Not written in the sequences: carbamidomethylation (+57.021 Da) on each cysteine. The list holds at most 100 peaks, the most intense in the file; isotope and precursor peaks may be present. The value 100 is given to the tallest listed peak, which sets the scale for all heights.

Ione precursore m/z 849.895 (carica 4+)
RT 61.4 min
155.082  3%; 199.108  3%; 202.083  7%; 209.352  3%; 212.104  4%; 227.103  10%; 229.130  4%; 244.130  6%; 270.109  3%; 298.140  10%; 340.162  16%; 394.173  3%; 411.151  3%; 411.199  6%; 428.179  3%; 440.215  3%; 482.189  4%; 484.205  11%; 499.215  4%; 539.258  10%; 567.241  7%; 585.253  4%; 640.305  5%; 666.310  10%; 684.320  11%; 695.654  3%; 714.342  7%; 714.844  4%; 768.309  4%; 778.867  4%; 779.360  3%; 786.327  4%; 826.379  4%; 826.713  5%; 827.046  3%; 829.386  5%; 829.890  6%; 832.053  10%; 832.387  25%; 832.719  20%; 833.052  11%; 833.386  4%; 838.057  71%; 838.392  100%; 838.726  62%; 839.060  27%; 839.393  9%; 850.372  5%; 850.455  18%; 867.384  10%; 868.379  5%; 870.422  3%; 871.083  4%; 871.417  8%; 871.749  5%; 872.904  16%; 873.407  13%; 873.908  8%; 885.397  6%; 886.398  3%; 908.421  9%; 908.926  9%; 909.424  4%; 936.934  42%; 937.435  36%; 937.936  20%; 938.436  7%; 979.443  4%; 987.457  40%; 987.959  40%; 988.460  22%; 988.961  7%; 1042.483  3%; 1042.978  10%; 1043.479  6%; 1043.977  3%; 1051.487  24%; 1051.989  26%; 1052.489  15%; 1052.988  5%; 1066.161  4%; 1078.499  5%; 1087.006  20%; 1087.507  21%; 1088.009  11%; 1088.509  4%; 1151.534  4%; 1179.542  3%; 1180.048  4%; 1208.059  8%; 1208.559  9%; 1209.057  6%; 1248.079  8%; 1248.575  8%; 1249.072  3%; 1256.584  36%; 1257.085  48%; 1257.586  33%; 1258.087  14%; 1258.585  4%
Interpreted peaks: 870.422 = y7; 714.342 = y12^2; 778.867 = y13^2 +E; 829.386 = y14^2 +T; 872.904 = y15^2 +S; 908.421 = y16^2 +A; 936.934 = y17^2 +G; 987.457 = y18^2 +T; 1051.487 = y19^2 +Q; 1087.006 = y20^2 +A; 1179.542 = y22^2 +GQ; 1208.059 = y23^2 +G; 1256.584 = y24^2 +P; 838.057 = y24^3; 871.083 = y25^3 +V; 202.083 = b2 +SN; 428.179 = b4 +PE; 499.215 = b5 +A; 786.327 = b8 +GET; 885.397 = b9 +V; 1042.978 = y19-NH3^2; 1248.079 = y24-NH3^2; 411.151 = b4-NH3; 482.189 = b5-NH3; 867.384 = b9-H2O; 155.082 = int PG; 199.108 = int PE-CO; 212.104 = int NP; 227.103 = int PE; 298.140 = int PEA; 340.162 = int PGGQ; 411.199 = int PGGQA; 484.205 = int PEAGE; 539.258 = int PGGQAQ; 585.253 = int PEAGET; 714.844 = y12^2 13C; 829.890 = y14^2 13C; 838.392 = y24^3 13C; 838.726 = y24^3 13C2; 839.060 = y24^3 13C3; 871.417 = y25^3 13C; 871.749 = y25^3 13C2; 873.407 = y15^2 13C; 873.908 = y15^2 13C2; 886.398 = b9 13C; 908.926 = y16^2 13C; 909.424 = y16^2 13C2; 937.435 = y17^2 13C; 937.936 = y17^2 13C2; 938.436 = y17^2 13C3; 987.959 = y18^2 13C; 988.460 = y18^2 13C2; 988.961 = y18^2 13C3; 1043.479 = y19-NH3^2 13C; 1043.977 = y19-NH3^2 13C2; 1051.989 = y19^2 13C; 1052.489 = y19^2 13C2; 1052.988 = y19^2 13C3; 1087.507 = y20^2 13C; 1088.009 = y20^2 13C2; 1088.509 = y20^2 13C3; 1180.048 = y22^2 13C; 1208.559 = y23^2 13C; 1209.057 = y23^2 13C2; 1248.575 = y24-NH3^2 13C; 1249.072 = y24-NH3^2 13C2; 1257.085 = y24^2 13C; 1257.586 = y24^2 13C2; 1258.087 = y24^2 13C3
Proposed peptide: SNPEAGETVPGGQAQTGASTESGRQEWSSTHPR (confidence 99%)
Theoretical neutral mass: 3395.5363 Da
Intensity explained: 83%
Protein's organism: Homo sapiens
Observed mass: 3395.551 Da
Residues the ladder does not order: S1-N2, P3-E4, G6-T8, G12-Q13, S22-E26, W27-R33

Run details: The sample analysed here came from Homo sapiens. The study compares the metaproteome (human and bacterial proteins) of chewing-stimulated saliva from patients with periodontitis, patients with dental caries and orally healthy individuals, with 10 subjects per group. Each saliva sample was analysed once by shotgun proteomics. The sample: material: stimulated saliva; extract: LysC and trypsin digest; method: nano-LC C18 reversed phase, Q Exactive HF, top12 DDA HCD. The spectra were recorded with HCD fragmentation.